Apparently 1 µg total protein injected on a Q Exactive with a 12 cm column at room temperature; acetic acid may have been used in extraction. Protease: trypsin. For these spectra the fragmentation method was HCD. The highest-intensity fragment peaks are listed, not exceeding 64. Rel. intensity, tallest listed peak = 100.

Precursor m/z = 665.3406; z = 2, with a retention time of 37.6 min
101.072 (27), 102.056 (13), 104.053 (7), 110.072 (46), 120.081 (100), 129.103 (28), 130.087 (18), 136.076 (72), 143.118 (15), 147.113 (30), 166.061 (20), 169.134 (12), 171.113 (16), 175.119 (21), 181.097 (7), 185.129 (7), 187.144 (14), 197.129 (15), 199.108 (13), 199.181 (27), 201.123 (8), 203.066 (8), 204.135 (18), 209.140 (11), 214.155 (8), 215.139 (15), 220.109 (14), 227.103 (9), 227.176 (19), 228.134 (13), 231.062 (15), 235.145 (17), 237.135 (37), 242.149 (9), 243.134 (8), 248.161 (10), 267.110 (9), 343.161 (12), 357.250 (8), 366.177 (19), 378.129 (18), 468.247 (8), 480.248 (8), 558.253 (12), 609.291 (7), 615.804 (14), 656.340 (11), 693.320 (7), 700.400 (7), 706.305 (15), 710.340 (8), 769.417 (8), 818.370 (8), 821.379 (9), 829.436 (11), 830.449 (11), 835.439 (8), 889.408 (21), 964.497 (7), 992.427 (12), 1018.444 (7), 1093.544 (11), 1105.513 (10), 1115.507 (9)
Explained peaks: {"102.056": "imm(E)", "110.072": "imm(H)", "120.081": "imm(F)", "129.103": "y1-18", "130.087": "y1-17", "147.113": "y1", "204.135": "y2", "209.140": "a2", "237.135": "b2", "366.177": "b3", "480.248": "y4", "609.291": "y5", "615.804": "y10^2", "656.340": "precursor-18^2", "964.497": "y8", "1093.544": "y9"}
Rank 1: VHELEIEFEGK
Confidence in the match: 99%
Close rivals: none close
Modified residues: none; Elemental formula: C60H92N14O20; Precursor mass error: +4.1 ppm; Explained intensity: 37%; Bonds covered: 7 of 10; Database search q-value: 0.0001; Measured neutral mass: 1328.667 Da; Order not shown by the fragments: L4-I6, F8-E9